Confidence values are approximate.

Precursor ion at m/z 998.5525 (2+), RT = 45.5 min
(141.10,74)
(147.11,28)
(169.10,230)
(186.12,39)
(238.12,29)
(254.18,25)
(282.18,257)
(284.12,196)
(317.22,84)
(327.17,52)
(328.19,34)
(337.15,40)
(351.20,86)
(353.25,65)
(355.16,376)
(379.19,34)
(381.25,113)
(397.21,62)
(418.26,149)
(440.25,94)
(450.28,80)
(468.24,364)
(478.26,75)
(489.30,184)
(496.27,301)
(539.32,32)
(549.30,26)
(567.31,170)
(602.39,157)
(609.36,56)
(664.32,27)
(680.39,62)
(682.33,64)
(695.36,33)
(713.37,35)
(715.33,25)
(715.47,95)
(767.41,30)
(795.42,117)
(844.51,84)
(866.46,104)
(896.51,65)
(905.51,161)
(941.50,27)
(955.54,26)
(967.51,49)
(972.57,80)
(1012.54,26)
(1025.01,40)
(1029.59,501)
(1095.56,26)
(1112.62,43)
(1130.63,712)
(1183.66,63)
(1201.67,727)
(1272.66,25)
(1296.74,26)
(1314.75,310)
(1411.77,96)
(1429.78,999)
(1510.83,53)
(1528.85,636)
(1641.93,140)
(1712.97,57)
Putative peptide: DAPALVDLATGQEILATGIK
Probability: 0.99
Also possible: n/a
Mods: none
Intensity explained: 90%
Bonds covered: 17 of 19
Stretches of unproven order: D1-A2, G18-I19
Annotated peaks: 1429.78 y14, 1201.67 y12, 1130.63 y11, 1528.85 y15, 1029.59 y10, 355.16 b4, 468.24 b5, 1314.75 y13, 496.27 int. PALVD, 282.18 int. PAL, 169.10 int. AP, 284.12 b3, 489.30 y5, 567.31 b6, 905.51 y18²⁺, 602.39 y6, 418.26 y4, 1641.93 y16, 795.42 b8, 381.25 int. PALV, 866.46 b9, 1411.77 y14-H2O, 715.47 y7, 440.25 a5, 844.51 y8, 317.22 y3, 972.57 y9, 141.10 int. AP-CO, 896.51 y18-H2O²⁺, 682.33 b7, 1183.66 y12-H2O, 1712.97 y17, 609.36 int. PALVDL, 1510.83 y15-H2O, 327.17 a4, 967.51 b10, 1112.62 y11-H2O, 337.15 b4-H2O, 147.11 y1, 664.32 b7-H2O, 955.54 y9-NH3, 1296.74 y13-H2O, 549.30 b6-H2O

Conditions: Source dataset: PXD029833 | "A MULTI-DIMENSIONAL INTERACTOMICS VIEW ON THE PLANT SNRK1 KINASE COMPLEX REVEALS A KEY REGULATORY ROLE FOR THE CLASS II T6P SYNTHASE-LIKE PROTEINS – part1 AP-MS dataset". Derived from Arabidopsis thaliana. Protease used: trypsin.